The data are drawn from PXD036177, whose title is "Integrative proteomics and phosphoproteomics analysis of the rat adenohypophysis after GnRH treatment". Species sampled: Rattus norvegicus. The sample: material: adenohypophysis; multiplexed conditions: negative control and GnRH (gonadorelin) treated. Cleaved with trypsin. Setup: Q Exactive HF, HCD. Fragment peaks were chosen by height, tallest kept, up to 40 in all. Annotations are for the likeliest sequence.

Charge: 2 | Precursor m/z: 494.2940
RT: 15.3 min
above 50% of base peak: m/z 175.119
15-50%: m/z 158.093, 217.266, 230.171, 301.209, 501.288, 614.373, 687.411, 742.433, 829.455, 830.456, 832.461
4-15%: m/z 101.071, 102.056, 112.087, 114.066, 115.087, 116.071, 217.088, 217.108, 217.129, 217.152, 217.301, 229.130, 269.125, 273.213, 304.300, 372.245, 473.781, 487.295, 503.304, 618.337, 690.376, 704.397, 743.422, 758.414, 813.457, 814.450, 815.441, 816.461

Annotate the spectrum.
101.07 imm Q, 102.06 imm E, 112.09 imm R-NH3, 158.09 y1-NH3, 175.12 y1, 229.13 y2-NH3, 230.17 whole tag, 273.21 a1, 301.21 b1, 372.25 b2, 487.30 y4, 501.29 b3, 614.37 b4, 742.43 b5

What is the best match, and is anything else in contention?
[TMT6plex]-AAELQAR
Est. probability: 0.95

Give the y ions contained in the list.
y1 and y4.

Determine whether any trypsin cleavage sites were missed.
Missed cleavages: none.

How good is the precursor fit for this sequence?
Referenced to the computed m/z of 494.2929, the error is +2.3 ppm.

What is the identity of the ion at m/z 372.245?
The ion at m/z 372.245 is b2, corresponding to the first 2 residues (AA), charge 1+.